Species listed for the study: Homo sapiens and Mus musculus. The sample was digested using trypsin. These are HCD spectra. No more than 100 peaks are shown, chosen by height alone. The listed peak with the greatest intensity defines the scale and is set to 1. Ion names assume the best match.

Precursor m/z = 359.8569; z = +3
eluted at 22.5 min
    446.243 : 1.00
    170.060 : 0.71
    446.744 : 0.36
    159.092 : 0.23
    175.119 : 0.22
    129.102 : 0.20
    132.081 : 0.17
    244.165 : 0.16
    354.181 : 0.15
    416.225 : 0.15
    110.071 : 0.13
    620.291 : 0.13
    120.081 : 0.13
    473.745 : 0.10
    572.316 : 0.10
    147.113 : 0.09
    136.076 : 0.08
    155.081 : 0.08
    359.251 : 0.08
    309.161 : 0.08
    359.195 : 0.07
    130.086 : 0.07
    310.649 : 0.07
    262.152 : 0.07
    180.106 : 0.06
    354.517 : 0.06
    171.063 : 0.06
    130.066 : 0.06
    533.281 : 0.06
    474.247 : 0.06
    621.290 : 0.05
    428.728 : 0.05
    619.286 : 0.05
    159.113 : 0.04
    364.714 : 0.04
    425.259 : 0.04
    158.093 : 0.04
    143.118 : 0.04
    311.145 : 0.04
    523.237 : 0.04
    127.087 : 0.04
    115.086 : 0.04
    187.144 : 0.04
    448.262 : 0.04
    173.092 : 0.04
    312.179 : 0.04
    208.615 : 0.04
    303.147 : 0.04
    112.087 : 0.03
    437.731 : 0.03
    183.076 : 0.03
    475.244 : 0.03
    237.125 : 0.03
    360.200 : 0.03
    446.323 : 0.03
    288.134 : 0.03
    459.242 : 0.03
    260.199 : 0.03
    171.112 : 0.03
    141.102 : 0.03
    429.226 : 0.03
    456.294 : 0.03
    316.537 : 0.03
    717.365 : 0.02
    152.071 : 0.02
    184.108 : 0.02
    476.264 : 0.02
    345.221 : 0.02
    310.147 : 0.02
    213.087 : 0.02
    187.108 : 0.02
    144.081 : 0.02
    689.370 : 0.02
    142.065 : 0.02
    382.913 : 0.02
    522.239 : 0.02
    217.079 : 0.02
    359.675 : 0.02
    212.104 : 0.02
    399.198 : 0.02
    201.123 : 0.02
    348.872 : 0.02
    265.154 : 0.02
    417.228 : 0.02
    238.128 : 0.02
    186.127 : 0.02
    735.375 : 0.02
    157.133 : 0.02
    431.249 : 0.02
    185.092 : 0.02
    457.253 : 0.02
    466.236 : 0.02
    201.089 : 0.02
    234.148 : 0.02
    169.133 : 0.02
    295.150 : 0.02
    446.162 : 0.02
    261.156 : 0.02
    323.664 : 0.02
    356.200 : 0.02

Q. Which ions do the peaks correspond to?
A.
175.119 → y1 +R
262.152 → y2 +S
180.106 → y3^2 +P
416.225 → y4 +G
208.615 → y4^2
572.316 → y6 +GV
364.714 → y7^2 +R
446.243 → y8^2 +Y
158.093 → y1-NH3
399.198 → y4-NH3
356.200 → y7-NH3^2
437.731 → y8-NH3^2
354.181 → parent-NH3^3
476.264 → int(YRGV)
112.087 → immonium R-NH3
136.076 → immonium Y
159.092 → immonium W
354.517 → parent-NH3^3 M+1
417.228 → y4 M+1
446.744 → y8^2 M+1

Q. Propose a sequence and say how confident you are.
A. WYRGVGPSR
ID confidence: 0.99

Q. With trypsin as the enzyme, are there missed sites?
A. No cut occurred after R3, so the count is 1.

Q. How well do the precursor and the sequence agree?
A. -2.5 ppm, based on a calculated m/z of 359.8578.

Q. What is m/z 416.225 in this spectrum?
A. That peak, m/z 416.225, is y4: the last 4 residues (GPSR), charge 1+.